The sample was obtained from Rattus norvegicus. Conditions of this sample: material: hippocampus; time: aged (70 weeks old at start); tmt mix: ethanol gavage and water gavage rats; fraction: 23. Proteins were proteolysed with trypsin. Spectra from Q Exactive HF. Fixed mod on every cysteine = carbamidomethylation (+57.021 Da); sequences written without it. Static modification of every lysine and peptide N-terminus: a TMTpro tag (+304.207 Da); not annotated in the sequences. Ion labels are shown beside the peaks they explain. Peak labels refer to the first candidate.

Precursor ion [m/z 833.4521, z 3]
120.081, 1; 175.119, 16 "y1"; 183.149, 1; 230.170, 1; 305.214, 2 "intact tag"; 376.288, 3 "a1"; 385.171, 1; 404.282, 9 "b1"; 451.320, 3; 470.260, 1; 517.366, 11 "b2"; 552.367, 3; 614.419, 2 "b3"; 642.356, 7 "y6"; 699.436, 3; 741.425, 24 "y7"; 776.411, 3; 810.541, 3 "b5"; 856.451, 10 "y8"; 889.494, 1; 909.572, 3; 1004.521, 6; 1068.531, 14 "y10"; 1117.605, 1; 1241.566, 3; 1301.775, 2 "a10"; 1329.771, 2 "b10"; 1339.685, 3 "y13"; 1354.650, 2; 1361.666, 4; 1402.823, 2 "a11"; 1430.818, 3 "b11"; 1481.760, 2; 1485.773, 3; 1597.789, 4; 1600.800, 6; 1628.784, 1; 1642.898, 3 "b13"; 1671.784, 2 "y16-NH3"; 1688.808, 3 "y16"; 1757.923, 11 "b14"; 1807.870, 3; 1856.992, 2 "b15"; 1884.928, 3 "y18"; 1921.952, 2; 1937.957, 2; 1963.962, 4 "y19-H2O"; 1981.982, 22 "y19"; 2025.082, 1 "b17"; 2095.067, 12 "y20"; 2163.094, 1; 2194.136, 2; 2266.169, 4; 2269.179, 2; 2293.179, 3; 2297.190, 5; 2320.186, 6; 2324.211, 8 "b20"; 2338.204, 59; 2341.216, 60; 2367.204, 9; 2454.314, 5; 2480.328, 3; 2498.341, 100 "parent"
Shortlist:
* VLPPVPTEGLTPDDVPALADR + a sodium ion in place of a proton (+21.982 Da) (site open): 90%
Precursor neutral mass: 2497.334 Da